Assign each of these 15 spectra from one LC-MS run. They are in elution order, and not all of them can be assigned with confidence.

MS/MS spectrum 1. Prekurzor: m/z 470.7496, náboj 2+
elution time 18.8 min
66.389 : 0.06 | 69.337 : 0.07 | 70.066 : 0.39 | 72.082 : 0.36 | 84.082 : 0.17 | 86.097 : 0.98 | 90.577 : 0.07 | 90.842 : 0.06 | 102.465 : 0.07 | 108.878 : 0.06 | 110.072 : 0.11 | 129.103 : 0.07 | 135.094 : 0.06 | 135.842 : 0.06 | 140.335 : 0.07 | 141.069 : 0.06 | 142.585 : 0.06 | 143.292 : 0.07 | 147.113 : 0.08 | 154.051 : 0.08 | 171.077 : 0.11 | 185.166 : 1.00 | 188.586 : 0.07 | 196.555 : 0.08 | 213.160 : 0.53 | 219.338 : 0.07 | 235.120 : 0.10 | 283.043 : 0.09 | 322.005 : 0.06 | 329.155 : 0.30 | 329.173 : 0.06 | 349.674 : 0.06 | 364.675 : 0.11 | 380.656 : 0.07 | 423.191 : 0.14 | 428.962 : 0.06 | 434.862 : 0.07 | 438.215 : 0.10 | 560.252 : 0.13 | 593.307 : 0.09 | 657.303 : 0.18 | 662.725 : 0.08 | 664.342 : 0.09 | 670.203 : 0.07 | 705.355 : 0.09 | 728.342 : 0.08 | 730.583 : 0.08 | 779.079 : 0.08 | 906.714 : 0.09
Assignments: {"147.113": "y(1) +K", "423.191": "y(3) +M(ox)E", "560.252": "y(4) +H", "657.303": "y(5) +P", "329.155": "y(5)^2", "728.342": "y(6) +A", "364.675": "y(6)^2", "213.160": "b(2) +LV", "129.103": "y(1)-H2O", "593.307": "y(5)-CH4SO", "664.342": "y(6)-CH4SO", "185.166": "a(2)", "235.120": "PH internal", "70.066": "imm P", "72.082": "imm V", "84.082": "imm K-NH3", "86.097": "imm L/I", "110.072": "imm H"}
Best candidate: LVAPHM(ox)EK, confident, 99%
Calculated mass: 939.4848 Da
Neutral mass: 939.485 Da

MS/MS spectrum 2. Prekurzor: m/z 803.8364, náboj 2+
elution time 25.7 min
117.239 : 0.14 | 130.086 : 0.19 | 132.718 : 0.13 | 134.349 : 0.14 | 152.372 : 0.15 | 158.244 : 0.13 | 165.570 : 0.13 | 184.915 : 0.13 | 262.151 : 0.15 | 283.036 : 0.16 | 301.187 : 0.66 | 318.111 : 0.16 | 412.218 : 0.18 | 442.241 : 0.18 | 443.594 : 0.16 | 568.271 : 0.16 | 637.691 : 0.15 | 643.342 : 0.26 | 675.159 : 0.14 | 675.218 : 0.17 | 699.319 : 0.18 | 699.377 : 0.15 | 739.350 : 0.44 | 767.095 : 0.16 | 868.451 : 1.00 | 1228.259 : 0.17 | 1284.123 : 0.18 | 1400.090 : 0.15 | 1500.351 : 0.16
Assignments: {"301.187": "y(3) +PGK", "643.342": "y(6) +VDQ", "868.451": "y(8) +PQ", "318.111": "b(3) +MAD", "130.086": "y(1)-NH3", "412.218": "y(4)-NH3", "675.218": "b(7)-CH4SO", "568.271": "PQVDQ internal"}
Best candidate: MADC(cam)GGM(ox)PQVDQPGK, probable, 85%
Calculated mass: 1605.6585 Da
Neutral mass: 1605.658 Da

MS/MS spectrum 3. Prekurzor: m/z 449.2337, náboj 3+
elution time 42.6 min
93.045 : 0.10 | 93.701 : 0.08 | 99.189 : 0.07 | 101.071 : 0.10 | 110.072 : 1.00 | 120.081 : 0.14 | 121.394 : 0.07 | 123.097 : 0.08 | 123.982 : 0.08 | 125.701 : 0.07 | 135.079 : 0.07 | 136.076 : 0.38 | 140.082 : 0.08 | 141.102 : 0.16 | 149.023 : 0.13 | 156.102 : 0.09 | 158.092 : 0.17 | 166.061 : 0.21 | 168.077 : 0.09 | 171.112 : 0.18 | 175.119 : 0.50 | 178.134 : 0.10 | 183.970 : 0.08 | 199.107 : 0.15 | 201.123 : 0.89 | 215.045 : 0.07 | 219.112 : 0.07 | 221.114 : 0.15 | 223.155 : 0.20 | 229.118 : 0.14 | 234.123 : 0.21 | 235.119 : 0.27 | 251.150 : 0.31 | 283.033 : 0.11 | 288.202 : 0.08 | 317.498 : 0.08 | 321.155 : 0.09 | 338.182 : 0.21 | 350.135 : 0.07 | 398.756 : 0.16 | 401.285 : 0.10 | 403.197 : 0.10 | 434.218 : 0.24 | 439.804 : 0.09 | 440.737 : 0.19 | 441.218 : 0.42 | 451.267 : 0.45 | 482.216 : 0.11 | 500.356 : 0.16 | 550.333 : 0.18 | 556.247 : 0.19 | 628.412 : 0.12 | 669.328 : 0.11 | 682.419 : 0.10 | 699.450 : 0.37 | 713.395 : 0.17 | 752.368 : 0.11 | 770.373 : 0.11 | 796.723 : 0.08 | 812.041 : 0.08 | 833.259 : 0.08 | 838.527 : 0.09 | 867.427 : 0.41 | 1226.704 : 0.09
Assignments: {"175.119": "y(1) +R", "441.218": "y(3) +HE", "221.114": "y(3)^2", "556.247": "y(4) +D", "669.328": "y(5) +I", "770.373": "y(6) +T", "867.427": "y(7) +P", "434.218": "y(7)^2", "229.118": "b(2) +DL", "158.092": "y(1)-NH3", "752.368": "y(6)-H2O", "201.123": "a(2)", "110.072": "imm H"}
Best candidate: DLLHPTIDHER, confident, 99%
Calculated mass: 1344.6786 Da
Neutral mass: 1344.679 Da
Looks chimeric with: TPAQVLIR, 2+, precursor 449.28. Ions: b(2) 199.107, y(2) 288.202, y(3) 401.285, y(4) 500.356, y(5) 628.412, y(6) 699.450

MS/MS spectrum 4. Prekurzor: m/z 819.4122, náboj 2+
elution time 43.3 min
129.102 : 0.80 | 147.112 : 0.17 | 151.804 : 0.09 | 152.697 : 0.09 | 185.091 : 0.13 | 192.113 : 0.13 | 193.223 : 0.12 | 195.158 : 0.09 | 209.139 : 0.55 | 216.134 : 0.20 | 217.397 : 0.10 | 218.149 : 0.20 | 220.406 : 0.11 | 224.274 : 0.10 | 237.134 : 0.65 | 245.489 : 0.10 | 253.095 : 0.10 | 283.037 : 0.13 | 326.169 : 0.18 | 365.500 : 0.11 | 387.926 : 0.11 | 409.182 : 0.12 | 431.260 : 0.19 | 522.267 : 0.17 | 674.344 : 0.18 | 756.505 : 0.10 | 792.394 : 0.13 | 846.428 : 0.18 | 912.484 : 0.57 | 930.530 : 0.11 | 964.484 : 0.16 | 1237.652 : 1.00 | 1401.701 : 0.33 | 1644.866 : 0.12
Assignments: {"147.112": "y(1) +K", "218.149": "y(2) +A", "431.260": "y(4) +NV", "674.344": "y(7) +GAD", "846.428": "y(9) +TA", "1401.701": "y(15)", "237.134": "b(2) +HV", "409.182": "b(4) +GD", "522.267": "b(5) +L", "792.394": "b(8) +GNV", "964.484": "b(10) +TA", "129.102": "y(1)-H2O", "209.139": "a(2)"}
Best candidate: HVGDLGNVTAGADNVAK, confident, 99%
Calculated mass: 1636.8169 Da
Neutral mass: 1636.810 Da

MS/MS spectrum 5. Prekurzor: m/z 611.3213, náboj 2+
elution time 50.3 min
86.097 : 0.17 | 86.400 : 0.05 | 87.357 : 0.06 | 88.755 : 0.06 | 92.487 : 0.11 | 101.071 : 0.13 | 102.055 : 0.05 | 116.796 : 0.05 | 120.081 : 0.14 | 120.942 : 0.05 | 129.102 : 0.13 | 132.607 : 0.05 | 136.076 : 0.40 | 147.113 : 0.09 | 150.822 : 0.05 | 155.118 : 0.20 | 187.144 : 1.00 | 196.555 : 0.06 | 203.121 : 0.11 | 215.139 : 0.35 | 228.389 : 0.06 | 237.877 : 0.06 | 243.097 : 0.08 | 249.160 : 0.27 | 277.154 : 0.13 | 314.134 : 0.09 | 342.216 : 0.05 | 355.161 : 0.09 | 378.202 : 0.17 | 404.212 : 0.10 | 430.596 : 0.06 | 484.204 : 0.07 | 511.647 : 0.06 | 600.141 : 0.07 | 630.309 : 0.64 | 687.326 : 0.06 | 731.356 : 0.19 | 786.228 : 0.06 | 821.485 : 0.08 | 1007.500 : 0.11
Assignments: {"147.113": "y(1) +K", "404.212": "y(3) +QE", "630.309": "y(5) +PE", "731.356": "y(6) +T", "1007.500": "y(8) +YL", "215.139": "b(2) +TL", "378.202": "b(3) +Y", "129.102": "y(1)-H2O", "187.144": "a(2)", "249.160": "LY-CO internal", "277.154": "LY internal", "355.161": "PEQ internal", "484.204": "PEQE internal", "86.097": "imm L/I", "101.071": "imm Q", "102.055": "imm E", "136.076": "imm Y"}
Best candidate: TLYLTPEQEK, confident, 99%
Calculated mass: 1220.6289 Da
Neutral mass: 1220.628 Da

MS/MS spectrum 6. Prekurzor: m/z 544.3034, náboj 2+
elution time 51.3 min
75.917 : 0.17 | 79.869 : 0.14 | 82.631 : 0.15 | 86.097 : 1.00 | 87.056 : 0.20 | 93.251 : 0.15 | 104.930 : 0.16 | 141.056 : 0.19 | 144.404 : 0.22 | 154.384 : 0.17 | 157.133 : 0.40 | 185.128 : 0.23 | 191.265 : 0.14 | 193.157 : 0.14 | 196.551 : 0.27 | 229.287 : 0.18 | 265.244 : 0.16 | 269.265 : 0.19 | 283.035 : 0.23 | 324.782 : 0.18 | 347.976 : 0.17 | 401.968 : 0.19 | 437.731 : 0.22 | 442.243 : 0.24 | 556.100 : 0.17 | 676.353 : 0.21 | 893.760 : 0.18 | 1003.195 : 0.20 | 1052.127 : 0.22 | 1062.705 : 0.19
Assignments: {"676.353": "y(6)", "185.128": "b(2) +LA", "157.133": "a(2)", "86.097": "imm L/I", "87.056": "imm N"}
Best candidate: LANIDEATLK, possible, 60%
Neutral mass: 1086.592 Da

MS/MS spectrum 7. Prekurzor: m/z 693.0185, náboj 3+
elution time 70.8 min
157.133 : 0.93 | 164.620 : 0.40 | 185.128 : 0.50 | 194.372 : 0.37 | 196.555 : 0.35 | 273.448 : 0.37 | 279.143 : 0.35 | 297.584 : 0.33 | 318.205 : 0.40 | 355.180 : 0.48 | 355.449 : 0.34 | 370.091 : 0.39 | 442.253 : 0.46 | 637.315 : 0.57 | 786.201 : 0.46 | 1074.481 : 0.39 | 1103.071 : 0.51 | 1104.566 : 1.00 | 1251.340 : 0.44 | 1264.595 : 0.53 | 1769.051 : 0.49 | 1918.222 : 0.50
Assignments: {"637.315": "y(5)", "1104.566": "y(9)", "1264.595": "y(10) +C(cam)", "185.128": "b(2) +AI", "157.133": "a(2)", "355.180": "PWA internal"}
Best candidate: AISQSGVAVC(cam)PWAINHNPR, possible, 60%
Neutral mass: 2076.034 Da

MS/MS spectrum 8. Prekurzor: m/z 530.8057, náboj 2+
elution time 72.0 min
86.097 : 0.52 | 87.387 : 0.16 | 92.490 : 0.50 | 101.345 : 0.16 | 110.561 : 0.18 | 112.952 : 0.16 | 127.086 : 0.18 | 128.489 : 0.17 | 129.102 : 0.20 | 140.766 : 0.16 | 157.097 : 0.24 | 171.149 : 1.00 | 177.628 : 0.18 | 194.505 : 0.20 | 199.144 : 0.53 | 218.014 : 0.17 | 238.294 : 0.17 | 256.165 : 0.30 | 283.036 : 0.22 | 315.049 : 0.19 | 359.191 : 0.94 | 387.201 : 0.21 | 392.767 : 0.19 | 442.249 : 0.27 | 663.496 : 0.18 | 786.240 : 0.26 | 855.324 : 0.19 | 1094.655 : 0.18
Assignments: {"359.191": "y(3) +PDK", "199.144": "b(2) +VV", "256.165": "b(3) +G", "129.102": "y(1)-H2O", "171.149": "a(2)"}
Best candidate: VVGVFTVPDK, probable, 90%
Calculated mass: 1059.5964 Da
Neutral mass: 1059.597 Da

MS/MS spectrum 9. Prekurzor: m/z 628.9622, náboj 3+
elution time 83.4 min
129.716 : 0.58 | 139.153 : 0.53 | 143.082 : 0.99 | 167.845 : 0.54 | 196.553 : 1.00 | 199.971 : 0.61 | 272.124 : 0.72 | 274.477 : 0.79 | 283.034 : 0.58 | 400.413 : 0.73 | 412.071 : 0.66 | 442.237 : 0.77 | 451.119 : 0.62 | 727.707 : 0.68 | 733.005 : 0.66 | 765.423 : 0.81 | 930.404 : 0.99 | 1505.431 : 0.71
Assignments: {"930.404": "y(8)", "143.082": "b(2) +AA", "272.124": "b(3) +E"}
Best candidate: AAEIAEQLESTTSDYEK, possible, 60%
Neutral mass: 1883.865 Da

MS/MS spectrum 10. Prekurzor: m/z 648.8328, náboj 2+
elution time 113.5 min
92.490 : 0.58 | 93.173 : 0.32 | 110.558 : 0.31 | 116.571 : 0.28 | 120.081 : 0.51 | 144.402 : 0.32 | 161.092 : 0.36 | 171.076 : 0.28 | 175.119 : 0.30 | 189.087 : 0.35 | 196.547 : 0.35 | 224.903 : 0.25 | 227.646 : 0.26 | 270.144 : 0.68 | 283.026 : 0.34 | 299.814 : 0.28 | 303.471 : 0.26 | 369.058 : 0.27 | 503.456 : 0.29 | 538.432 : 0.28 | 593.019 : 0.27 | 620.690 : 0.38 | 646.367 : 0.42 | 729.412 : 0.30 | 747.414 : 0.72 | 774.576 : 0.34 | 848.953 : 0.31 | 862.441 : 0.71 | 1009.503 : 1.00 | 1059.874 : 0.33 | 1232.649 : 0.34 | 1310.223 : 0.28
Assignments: {"175.119": "y(1) +R", "646.367": "y(5)", "747.414": "y(6) +T", "862.441": "y(7) +D", "1009.503": "y(8) +F", "189.087": "b(2) +TS", "171.076": "b(2)-H2O", "270.144": "b(3)-H2O", "161.092": "a(2)", "120.081": "imm F"}
Best candidate: TSVFDTTLAWR, confident, 99%
Calculated mass: 1295.6510 Da
Neutral mass: 1295.651 Da

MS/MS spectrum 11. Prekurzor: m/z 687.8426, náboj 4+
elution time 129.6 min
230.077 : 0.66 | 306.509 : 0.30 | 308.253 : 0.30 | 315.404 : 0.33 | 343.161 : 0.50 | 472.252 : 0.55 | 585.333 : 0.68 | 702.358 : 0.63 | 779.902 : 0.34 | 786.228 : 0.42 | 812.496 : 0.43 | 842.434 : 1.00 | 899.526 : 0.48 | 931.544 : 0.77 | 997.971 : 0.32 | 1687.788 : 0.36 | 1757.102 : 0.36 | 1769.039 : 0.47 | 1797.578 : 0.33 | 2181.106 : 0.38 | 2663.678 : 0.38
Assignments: {"702.358": "y(6)", "472.252": "b(4)", "585.333": "b(5) +L", "842.434": "b(7) +QE"}
Best candidate: SREVLQEVLDTDLSNEAFPFSSHK, possible, 60%
Neutral mass: 2747.341 Da

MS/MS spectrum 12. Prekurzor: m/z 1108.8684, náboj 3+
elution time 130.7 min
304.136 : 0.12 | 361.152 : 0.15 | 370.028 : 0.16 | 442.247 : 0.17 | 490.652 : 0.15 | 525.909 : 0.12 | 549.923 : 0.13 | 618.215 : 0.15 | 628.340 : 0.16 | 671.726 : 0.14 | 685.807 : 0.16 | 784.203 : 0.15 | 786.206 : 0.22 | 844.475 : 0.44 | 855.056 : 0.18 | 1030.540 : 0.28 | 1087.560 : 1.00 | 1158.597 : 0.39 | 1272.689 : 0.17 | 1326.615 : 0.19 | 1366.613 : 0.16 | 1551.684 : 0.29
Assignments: {"844.475": "y(8)", "1030.540": "y(10) +GE", "1087.560": "y(11) +G", "1158.597": "y(12) +A", "361.152": "b(3) +TMQ", "1551.684": "b(13)"}
Best candidate: TMQVFEEGRTEGWGATC(cam)LLAGGEPTVELTGK, possible, 60%
Neutral mass: 3323.583 Da

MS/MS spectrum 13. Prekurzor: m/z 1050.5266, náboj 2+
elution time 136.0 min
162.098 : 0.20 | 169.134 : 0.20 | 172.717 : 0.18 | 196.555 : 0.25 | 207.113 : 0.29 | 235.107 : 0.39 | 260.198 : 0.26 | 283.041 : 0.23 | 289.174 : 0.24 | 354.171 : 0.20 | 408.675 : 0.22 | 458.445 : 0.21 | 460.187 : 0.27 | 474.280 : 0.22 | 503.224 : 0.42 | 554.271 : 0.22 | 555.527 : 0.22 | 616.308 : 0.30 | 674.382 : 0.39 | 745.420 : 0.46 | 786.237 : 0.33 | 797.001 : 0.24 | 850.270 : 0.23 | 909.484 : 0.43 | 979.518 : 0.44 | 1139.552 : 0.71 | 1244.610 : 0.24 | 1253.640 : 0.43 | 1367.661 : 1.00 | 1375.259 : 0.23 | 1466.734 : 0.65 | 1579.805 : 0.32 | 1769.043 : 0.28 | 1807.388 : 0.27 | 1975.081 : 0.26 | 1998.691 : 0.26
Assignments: {"260.198": "y(2) +LK", "674.382": "y(7)", "745.420": "y(8) +A", "979.518": "y(10) +AY", "1139.552": "y(11) +C(cam)", "1367.661": "y(13) +DI", "1466.734": "y(14) +V", "1579.805": "y(15) +L", "235.107": "b(2) +SF", "503.224": "b(5)-H2O", "616.308": "b(6)-H2O", "207.113": "a(2)", "460.187": "DIC(cam)A internal"}
Best candidate: SFANTLVDIC(cam)AYAGSGNVLK, probable, 90%
Calculated mass: 2099.0357 Da
Neutral mass: 2099.039 Da

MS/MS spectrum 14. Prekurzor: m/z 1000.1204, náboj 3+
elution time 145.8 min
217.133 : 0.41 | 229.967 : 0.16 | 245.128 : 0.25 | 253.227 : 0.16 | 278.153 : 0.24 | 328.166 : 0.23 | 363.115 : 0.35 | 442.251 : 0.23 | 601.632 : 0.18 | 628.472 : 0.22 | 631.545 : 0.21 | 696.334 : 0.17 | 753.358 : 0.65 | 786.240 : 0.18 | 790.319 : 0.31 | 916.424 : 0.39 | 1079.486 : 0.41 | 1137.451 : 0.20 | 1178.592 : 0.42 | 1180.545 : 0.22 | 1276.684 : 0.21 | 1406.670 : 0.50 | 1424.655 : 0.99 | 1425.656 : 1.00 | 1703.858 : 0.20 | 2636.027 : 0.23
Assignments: {"278.153": "y(2) +MK", "696.334": "y(6)", "753.358": "y(7) +G", "916.424": "y(8) +Y", "1079.486": "y(9) +Y", "1424.655": "y(12) +PFT", "363.115": "b(3) +MAC(cam)", "790.319": "b(7)", "1425.656": "y(25)-NH3^2", "217.133": "PF-CO internal", "245.128": "PF internal"}
Best candidate: MAC(cam)LAQDVC(cam)SPVLEPFTYYGFDGVMK, probable, 90%
Calculated mass: 2997.3421 Da
Neutral mass: 2997.339 Da

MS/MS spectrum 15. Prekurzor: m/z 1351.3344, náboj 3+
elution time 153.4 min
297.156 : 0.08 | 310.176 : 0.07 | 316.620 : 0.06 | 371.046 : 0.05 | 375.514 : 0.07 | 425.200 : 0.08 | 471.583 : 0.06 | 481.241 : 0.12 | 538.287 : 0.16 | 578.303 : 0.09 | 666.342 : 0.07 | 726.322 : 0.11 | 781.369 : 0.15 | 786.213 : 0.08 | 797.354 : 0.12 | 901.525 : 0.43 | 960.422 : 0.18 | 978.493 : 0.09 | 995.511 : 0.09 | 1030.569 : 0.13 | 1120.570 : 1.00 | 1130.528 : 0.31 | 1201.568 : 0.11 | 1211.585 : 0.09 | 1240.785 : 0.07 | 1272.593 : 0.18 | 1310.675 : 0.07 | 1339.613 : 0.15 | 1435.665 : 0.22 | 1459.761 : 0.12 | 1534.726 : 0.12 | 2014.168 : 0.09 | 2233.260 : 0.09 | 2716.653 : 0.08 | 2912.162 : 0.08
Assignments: {"310.176": "y(2) +YK", "481.241": "y(4) +GN", "726.322": "y(6) +NM", "797.354": "y(7) +A", "960.422": "y(8) +Y", "1130.528": "y(10) +GL", "1201.568": "y(11) +A", "1272.593": "y(12) +A", "1435.665": "y(13) +Y", "1534.726": "y(14) +V", "995.511": "b(9)", "978.493": "b(9)-NH3", "297.156": "PAQ internal"}
Best candidate: QTPAQLEQVATAAGLSAEEYQAFLVYAAGLYANMGNYK, probable, 90%
Calculated mass: 4050.9673 Da
Neutral mass: 4050.981 Da

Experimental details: The biological source of the sample is Sparus aurata. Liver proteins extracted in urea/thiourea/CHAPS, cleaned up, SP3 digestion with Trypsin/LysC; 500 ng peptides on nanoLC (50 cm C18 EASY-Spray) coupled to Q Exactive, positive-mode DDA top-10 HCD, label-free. Sample details: material: liver; trial: net handling; time: 45 days. Cleavage enzyme: trypsin. Mass spectrometer: Q Exactive.